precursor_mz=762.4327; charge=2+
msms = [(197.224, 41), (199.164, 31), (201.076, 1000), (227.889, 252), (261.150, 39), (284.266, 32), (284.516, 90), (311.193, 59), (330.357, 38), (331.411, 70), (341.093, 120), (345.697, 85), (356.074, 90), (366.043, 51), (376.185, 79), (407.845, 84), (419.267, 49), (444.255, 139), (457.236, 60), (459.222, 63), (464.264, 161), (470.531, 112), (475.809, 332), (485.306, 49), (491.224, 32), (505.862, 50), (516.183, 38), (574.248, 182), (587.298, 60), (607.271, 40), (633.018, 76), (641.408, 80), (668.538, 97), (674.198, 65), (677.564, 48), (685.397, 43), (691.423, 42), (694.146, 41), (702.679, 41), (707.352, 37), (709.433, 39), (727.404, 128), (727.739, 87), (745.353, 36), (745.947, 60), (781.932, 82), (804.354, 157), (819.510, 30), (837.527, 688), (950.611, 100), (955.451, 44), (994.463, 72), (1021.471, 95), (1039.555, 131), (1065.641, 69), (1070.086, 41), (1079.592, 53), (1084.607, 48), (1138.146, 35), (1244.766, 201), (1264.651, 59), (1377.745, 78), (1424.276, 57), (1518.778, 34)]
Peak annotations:
y5	485.306
y6 +R	641.408
y8 +PV	837.527
y8++	419.267
y9 +L	950.611
y9++	475.809
y10 +D	1065.641
b4	459.222
b5 +D	574.248
b9	1039.555
b12 +PGA	1264.651
b13 +I	1377.745
internal LFD	376.185
Sequences that fit:
1. [Gln->pyro-Glu]-QSLFDLPVRPGAIK [almost certain]
PTMs: cyclisation to pyroglutamate on the N-terminus
Chemical formula: C71H114N18O19
Cleavages seen: 7 of 13

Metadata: The sample originates from Bombyx mori. Proteolysis: trypsin. The mass spectrometer was LTQ Orbitrap.